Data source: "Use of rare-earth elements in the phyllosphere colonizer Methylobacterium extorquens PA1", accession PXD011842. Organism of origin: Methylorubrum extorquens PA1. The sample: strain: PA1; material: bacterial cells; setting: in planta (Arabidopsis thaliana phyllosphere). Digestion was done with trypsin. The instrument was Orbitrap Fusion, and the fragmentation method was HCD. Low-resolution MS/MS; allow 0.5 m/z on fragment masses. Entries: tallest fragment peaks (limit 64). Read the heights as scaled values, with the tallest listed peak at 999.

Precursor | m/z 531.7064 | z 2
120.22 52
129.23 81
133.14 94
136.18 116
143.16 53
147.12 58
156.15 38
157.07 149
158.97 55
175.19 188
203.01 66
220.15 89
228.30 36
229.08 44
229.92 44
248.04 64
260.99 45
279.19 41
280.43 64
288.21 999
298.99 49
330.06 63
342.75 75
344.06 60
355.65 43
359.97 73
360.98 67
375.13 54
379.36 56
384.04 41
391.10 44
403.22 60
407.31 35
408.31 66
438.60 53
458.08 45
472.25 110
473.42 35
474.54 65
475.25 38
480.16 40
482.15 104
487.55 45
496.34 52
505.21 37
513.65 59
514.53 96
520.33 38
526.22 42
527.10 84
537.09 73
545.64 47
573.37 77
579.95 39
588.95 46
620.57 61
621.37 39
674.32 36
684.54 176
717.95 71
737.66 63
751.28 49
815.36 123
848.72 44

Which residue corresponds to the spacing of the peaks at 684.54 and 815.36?
Observed 130.82, residue mass 131.04, matched to methionine (M).

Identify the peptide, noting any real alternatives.
C(+57.02)SMFEM(+15.99)NK
Confidence: very strong

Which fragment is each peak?
m/z 147.12: y1
m/z 684.54: y5
m/z 815.36: y6
m/z 248.04: b2
m/z 526.22: b4
m/z 129.23: y1-18
m/z 133.14: a1
m/z 220.15: a2
m/z 120.22: imm(F)

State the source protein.
DM2 domain-containing protein (BK022_22630, A0A1S1P1F2), residues 95 to 102.

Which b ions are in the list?
b2 and b4.

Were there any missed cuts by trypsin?
There are none.